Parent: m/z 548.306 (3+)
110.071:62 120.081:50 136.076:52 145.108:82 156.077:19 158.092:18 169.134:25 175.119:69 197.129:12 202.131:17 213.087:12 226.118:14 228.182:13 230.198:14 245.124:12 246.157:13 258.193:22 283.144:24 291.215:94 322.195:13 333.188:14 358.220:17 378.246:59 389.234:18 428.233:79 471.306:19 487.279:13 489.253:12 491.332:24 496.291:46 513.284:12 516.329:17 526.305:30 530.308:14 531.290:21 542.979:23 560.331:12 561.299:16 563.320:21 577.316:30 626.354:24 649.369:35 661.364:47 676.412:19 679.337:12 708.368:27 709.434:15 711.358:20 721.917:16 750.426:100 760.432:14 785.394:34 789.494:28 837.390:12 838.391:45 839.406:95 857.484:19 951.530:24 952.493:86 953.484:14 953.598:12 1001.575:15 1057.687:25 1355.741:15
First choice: [+144.1021]-YLIDHPVSLTGAGR
Probability correct: 90%
Other possibilities: none in contention
PTMs: an iTRAQ 4-plex tag on the N-terminus | Formula: C71[13C]3H119N20[15N]O21 | Calculated mass: 1641.8960 Da | Explained intensity: 22% | Organism: Mus musculus | Measured neutral mass: 1641.896 Da
Annotation:
mz,ion
110.071,imm(H)
136.076,imm(Y)
145.108,whole tag
158.092,y1-NH3
175.119,y1
516.329,b3-H2O
649.369,b4
661.364,y7
760.432,y8
857.484,y9

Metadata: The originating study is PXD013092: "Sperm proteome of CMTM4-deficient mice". Sample: Mus musculus. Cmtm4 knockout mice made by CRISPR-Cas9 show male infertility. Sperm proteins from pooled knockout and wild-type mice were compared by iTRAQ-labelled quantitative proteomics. Experimental condition: material: sperm; itraq mix: Cmtm4 knockout and wild type. Proteins were subjected to digestion with trypsin. Source instrument: Q Exactive.